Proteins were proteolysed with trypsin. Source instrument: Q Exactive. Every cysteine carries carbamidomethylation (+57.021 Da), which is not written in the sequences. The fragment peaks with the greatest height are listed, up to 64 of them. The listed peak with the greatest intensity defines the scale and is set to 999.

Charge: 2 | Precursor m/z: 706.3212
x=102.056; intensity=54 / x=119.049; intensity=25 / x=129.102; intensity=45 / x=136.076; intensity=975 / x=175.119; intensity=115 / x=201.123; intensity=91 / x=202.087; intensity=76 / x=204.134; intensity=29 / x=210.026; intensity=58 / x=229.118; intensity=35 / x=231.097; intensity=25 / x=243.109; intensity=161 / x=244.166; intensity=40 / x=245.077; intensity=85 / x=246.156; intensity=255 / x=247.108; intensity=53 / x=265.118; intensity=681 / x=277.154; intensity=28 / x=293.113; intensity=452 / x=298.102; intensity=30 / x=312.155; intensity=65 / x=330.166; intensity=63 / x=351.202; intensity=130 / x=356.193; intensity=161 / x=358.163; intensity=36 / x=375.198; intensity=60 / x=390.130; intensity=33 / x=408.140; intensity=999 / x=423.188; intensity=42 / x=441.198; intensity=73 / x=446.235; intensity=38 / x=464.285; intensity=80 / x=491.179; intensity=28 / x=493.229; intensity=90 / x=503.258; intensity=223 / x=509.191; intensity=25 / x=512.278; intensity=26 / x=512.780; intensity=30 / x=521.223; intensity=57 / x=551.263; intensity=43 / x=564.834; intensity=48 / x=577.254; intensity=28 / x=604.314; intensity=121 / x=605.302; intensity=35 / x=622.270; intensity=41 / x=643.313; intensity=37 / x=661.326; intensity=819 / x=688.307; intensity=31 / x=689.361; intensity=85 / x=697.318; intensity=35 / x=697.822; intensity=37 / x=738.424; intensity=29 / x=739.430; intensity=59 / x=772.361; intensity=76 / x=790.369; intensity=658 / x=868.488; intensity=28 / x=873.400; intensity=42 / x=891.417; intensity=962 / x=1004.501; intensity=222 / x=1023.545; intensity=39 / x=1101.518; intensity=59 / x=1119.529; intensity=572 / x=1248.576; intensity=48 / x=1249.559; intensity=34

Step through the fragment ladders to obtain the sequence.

The precursor at m/z 706.3212, charge 2+, has a neutral mass of 1410.628 Da.

Reading the y ions from the C-terminus, with water plus a proton (19.018) as the start:
y1 175.119: +156.101 = R
y2 246.156: +71.037 = A
y3 375.198: +129.042 = E
y4 446.235: +71.037 = A
y5 503.258: +57.023 = G
y7 661.326: +158.068 = a gap that could be A + S, or G + T
y8 790.369: +129.043 = E
y9 891.417: +101.048 = T
y10 1004.501: +113.084 = L/I
y11 1119.529: +115.028 = D
y12 1248.576: +129.047 = E
Gap from the last y ion to MH+: 163.06 = Y

b ladder, read from the N-terminal end, beginning with a proton (1.007):
b2 293.113: +292.106 = a gap that could be E + Y
b3 408.140: +115.027 = D
b4 521.223: +113.083 = L/I
b5 622.270: +101.047 = T

From these steps alone: YEDLTE<158.068>GAEAR. Mass does not tell L from I, so L stands for either.

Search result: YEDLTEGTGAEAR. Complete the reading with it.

- GT: calculated 158.069, observed 158.068
The peptide's calculated mass is 1410.626 Da.

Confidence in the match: very high, 99%
Labelled peaks: 102.056 (imm(E)); 136.076 (imm(Y)); 175.119 (y_1); 201.123 (internal DL-CO); 229.118 (internal DL); 231.097 (internal TE); 245.077 (internal ED); 246.156 (y_2); 265.118 (a_2); 293.113 (b_2); 312.155 (internal DLT-H2O); 330.166 (internal DLT); 358.163 (internal EDL); 375.198 (y_3); 390.130 (b_3-H2O); 408.140 (b_3); 446.235 (y_4); 493.229 (a_4); 503.258 (y_5); 521.223 (b_4); 551.263 (y_11-H2O^2); 622.270 (b_5); 643.313 (y_7-H2O); 661.326 (y_7); 697.318 (parent-H2O^2); 697.822 (parent-H2O^2 M+1); 772.361 (y_8-H2O); 790.369 (y_8); 873.400 (y_9-H2O); 891.417 (y_9); 1004.501 (y_10); 1101.518 (y_11-H2O); 1119.529 (y_11); 1248.576 (y_12)